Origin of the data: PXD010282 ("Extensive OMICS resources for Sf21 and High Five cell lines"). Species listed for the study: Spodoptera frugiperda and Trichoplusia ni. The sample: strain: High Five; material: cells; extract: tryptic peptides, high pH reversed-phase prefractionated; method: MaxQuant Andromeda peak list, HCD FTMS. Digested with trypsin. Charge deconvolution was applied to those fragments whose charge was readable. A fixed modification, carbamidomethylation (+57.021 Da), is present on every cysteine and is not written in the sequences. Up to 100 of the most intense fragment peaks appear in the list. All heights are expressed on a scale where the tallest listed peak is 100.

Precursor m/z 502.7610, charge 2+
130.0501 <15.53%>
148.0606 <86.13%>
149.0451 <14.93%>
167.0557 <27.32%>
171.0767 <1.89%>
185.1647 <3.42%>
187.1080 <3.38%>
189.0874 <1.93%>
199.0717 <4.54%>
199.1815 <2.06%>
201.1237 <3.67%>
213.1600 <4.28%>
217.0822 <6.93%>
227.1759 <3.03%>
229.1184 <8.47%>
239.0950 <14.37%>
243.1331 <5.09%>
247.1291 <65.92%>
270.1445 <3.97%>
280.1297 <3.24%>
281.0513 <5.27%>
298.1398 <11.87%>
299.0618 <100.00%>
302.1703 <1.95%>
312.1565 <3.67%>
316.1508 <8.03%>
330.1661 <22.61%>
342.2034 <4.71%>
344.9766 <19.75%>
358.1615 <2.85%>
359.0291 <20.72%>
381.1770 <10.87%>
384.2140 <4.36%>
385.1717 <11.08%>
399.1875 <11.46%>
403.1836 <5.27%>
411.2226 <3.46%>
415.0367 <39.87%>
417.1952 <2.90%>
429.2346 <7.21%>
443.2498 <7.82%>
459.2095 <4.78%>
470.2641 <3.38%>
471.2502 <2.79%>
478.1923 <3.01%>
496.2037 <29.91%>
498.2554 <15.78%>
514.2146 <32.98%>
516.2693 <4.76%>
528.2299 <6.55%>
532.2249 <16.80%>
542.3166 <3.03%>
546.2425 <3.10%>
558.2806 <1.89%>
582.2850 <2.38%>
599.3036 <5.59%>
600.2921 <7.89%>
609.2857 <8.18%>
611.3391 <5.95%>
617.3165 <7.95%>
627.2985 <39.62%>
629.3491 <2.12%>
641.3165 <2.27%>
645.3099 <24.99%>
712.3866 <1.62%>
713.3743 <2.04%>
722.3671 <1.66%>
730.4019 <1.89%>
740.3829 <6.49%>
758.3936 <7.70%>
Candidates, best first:
#1 ESVTDLIVE: almost certain, 99%
Modifications: none
Bonds covered: 7 of 8
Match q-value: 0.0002
Taxon: Trichoplusia ni
Neutral mass: 1003.507 Da
Residues the ladder does not order: E1-S2
Ions assigned: 148.0606 [y1], 247.1291 [y2], 627.2985 [b6-H2O], 514.2146 [b5-H2O], 645.3099 [b6], 330.1661 [int. TDL], 532.2249 [b5], 130.0501 [y1-H2O], 298.1398 [b3-H2O], 399.1875 [b4-H2O], 229.1184 [y2-H2O], 316.1508 [b3], 617.3165 [a6], 443.2498 [int. TDLI], 758.3936 [b7], 429.2346 [int. VTDL], 217.0822 [b2], 740.3829 [b7-H2O], 403.1836 [int. SVTD], 342.2034 [y3-H2O], 199.0717 [b2-H2O], 213.1600 [int. IV], 201.1237 [int. VT], 312.1565 [int. TDL-H2O], 185.1647 [int. IV-CO], 187.1080 [int. SV], 227.1759 [int. LI], 417.1952 [b4], 199.1815 [int. LI-CO], 189.0874 [a2], 730.4019 [a7]